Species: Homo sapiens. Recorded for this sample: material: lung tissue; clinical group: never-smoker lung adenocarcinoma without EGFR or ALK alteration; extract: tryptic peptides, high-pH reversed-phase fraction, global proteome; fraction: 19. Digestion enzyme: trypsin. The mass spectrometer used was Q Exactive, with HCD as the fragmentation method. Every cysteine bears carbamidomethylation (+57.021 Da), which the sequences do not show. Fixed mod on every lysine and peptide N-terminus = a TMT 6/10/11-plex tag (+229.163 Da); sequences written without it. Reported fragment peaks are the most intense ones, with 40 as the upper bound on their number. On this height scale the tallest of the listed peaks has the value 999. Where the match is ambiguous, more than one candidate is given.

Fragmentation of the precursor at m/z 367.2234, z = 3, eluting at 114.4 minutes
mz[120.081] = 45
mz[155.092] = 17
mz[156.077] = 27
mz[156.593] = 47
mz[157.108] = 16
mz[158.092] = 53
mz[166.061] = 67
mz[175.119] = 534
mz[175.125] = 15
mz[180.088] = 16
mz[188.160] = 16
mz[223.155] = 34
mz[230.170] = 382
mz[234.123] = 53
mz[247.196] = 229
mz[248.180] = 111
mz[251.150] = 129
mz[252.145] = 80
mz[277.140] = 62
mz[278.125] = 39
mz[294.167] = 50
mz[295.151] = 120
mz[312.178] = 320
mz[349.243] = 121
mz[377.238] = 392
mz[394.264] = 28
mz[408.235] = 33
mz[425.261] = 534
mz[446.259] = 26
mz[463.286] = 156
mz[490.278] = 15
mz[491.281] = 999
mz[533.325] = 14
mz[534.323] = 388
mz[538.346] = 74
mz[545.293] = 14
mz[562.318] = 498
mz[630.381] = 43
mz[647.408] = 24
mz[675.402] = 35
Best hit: FNAIIHR
P(correct): 50%
Other possibilities: FNALIHR (prob. 50%)
The sequence fits with Ile and with Leu.
Fragment assignments, taking the likeliest candidate:
mz[120.081] = 45 immonium F
mz[155.092] = 17 ?
mz[156.077] = 27 ?
mz[156.593] = 47 y2++
mz[157.108] = 16 y1-H2O+
mz[158.092] = 53 y1-NH3+
mz[166.061] = 67 ?
mz[175.119] = 534 y1+
mz[175.125] = 15 ?
mz[180.088] = 16 ?
mz[188.160] = 16 ?
mz[223.155] = 34 int. IH-CO
mz[230.170] = 382 cleaved tag
mz[234.123] = 53 ?
mz[247.196] = 229 ?
mz[248.180] = 111 ?
mz[251.150] = 129 int. IH
mz[252.145] = 80 ?
mz[277.140] = 62 ?
mz[278.125] = 39 ?
mz[294.167] = 50 y2-H2O+
mz[295.151] = 120 y2-NH3+
mz[312.178] = 320 y2+
mz[349.243] = 121 a1+
mz[377.238] = 392 b1+
mz[394.264] = 28 ?
mz[408.235] = 33 y3-NH3+
mz[425.261] = 534 y3+
mz[446.259] = 26 ?
mz[463.286] = 156 a2+
mz[490.278] = 15 ?
mz[491.281] = 999 b2+
mz[533.325] = 14 ?
mz[534.323] = 388 a3+
mz[538.346] = 74 y4+
mz[545.293] = 14 b3-NH3+
mz[562.318] = 498 b3+
mz[630.381] = 43 ?
mz[647.408] = 24 a4+
mz[675.402] = 35 b4+